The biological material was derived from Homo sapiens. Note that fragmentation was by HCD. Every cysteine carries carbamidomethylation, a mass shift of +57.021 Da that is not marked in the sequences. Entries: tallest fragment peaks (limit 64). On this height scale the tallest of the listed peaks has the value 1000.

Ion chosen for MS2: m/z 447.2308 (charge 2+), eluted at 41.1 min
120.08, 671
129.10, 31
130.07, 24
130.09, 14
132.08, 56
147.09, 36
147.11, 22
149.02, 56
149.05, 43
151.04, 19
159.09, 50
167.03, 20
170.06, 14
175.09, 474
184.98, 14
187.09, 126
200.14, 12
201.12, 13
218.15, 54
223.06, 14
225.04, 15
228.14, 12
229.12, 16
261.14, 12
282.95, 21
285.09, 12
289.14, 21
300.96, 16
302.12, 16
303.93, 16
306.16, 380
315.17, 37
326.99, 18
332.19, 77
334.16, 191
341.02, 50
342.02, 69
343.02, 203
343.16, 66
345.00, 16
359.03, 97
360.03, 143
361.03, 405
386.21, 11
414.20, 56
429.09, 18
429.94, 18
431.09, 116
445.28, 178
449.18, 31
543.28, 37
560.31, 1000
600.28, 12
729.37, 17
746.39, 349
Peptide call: FWDLNAK
How sure: 0.99
Modified residues: none; Elemental formula: C43H60N10O11; Precursor error: +3.1 ppm; Matched intensity: 60%; Protein match: Regulator of G-protein signaling 9 (RGS9, O75916); Species: Homo sapiens; Neutral mass: 892.447 Da
Fragment assignments: 120.08 [F immonium]; 129.10 [y1-H2O]; 130.09 [y1-NH3]; 147.11 [y1]; 159.09 [W immonium]; 200.14 [y2-H2O]; 201.12 [y2-NH3]; 218.15 [y2]; 228.14 [internal LN]; 229.12 [internal DL]; 302.12 [internal WD]; 306.16 [a2]; 315.17 [y3-NH3]; 332.19 [y3]; 334.16 [b2]; 343.16 [internal DLN]; 414.20 [internal DLNA]; 445.28 [y4]; 449.18 [b3]; 543.28 [y5-NH3]; 560.31 [y5]; 729.37 [y6-NH3]; 746.39 [y6]